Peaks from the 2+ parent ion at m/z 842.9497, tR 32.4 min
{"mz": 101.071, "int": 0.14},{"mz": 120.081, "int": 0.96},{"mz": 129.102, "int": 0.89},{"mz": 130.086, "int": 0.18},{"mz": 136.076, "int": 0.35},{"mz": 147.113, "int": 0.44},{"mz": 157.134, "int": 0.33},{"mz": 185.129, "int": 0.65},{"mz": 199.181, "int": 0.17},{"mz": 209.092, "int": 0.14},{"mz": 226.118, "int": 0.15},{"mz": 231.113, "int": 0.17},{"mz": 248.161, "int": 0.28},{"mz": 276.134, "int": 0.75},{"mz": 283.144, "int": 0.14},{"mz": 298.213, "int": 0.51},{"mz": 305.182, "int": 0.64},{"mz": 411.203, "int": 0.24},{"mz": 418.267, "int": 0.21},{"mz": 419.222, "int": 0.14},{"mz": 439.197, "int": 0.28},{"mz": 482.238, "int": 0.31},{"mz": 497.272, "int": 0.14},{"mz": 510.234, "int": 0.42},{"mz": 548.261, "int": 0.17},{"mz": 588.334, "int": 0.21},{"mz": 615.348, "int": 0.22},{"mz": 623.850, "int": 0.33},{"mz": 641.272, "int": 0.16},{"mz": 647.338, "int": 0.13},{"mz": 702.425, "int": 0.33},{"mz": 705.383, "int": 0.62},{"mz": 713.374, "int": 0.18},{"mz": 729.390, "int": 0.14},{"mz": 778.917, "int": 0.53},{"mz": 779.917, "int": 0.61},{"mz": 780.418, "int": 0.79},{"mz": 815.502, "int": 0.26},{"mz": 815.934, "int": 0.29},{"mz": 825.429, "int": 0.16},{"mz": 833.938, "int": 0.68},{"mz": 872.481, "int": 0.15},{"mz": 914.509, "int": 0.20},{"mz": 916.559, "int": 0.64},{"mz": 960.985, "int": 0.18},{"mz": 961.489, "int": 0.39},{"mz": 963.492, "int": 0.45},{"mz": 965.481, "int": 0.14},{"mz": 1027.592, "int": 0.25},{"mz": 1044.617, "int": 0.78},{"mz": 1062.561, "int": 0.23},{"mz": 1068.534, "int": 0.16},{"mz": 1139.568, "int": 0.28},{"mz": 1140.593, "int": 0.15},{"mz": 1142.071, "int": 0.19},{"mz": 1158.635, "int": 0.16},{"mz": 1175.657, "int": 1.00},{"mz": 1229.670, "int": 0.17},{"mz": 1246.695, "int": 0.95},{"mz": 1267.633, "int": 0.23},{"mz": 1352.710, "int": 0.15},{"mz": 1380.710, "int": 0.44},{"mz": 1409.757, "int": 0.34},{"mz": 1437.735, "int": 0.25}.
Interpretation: GAFYAMQTLRQLGTK
Posterior probability: 99%
Theoretical neutral mass: 1683.8767 Da
Error: +4.9 ppm
Intensity explained: 65%
Backbone bonds with an ion: 12 of 14
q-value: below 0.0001
Protein: Hyalurononglucosaminidase (Amuc_0052, B2ULA9)
Protein positions: 92-106
Measured neutral mass: 1683.885 Da
Residues the ladder does not order: G1-A2, T8-L9
Ions assigned: 147.113 (y1+), 248.161 (y2+), 305.182 (y3+), 418.267 (y4+), 702.425 (y6+), 916.559 (y8+), 1044.617 (y9+), 1175.657 (y10+), 588.334 (y10++), 1246.695 (y11+), 623.850 (y11++), 1409.757 (y12+), 705.383 (y12++), 778.917 (y13++), 276.134 (b3+), 439.197 (b4+), 510.234 (b5+), 641.272 (b6+), 1139.568 (b10+), 1267.633 (b11+), 1380.710 (b12+), 1437.735 (b13+), 129.102 (y1-H2O+), 130.086 (y1-NH3+), 1027.592 (y9-NH3+), 1158.635 (y10-NH3+), 1229.670 (y11-NH3+), 101.071 (a2+), 411.203 (a4+), 482.238 (a5+), 1352.710 (a12+), 833.938 (precursor-H2O++), 120.081 (Imm-F), 136.076 (Imm-Y)
Looks chimeric with: IALIEYKDGEKSYILAPTGLQVGMKVESGQK (4+, m/z 842.20): 185.129 (b2+), 298.213 (b3+), 419.222 (y4+), 647.338 (y6+), 963.492 (y9+), 1062.561 (y10+)

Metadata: Sample: Akkermansia muciniphila ATCC BAA-835. Sample conditions: strain: MucT (ATCC BAA-835); material: cells; medium: basal medium; treatment: vehicle control; time: 12 h. The peptides come from proteins digested with trypsin. Note that the data were acquired on Orbitrap Exploris 480 with HCD fragmentation.